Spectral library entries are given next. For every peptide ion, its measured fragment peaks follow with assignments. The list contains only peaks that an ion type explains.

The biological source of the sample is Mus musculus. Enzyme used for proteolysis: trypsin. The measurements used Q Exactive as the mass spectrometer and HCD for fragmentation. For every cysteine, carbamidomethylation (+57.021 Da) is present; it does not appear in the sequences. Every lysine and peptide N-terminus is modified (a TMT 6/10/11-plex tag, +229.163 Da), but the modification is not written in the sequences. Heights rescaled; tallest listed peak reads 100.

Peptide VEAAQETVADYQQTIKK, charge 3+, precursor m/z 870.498
<peaks>
• 101.0716/5 = imm Q
• 102.0554/4 = imm E
• 136.0760/11 = imm Y
• 230.1706/100 = intact tag
• 301.2444/14 = a1
• 329.2393/18 = b1
• 376.2762/66 = y1
• 430.2871/10 = a2
• 458.2817/23 = b2
• 474.3369/4 = y4++
• 529.3195/18 = b3
• 600.3569/21 = b4
• 683.9277/17 = y7++
• 728.4116/11 = b5
• 733.5353/18 = y2
• 846.6198/5 = y3
• 940.4894/5 = b7-H2O
• 947.6680/9 = y4
• 958.5039/4 = b7
• 959.5045/4 = b7 iso1
• 1243.6398/5 = b10
</peaks>
Probability: 0.99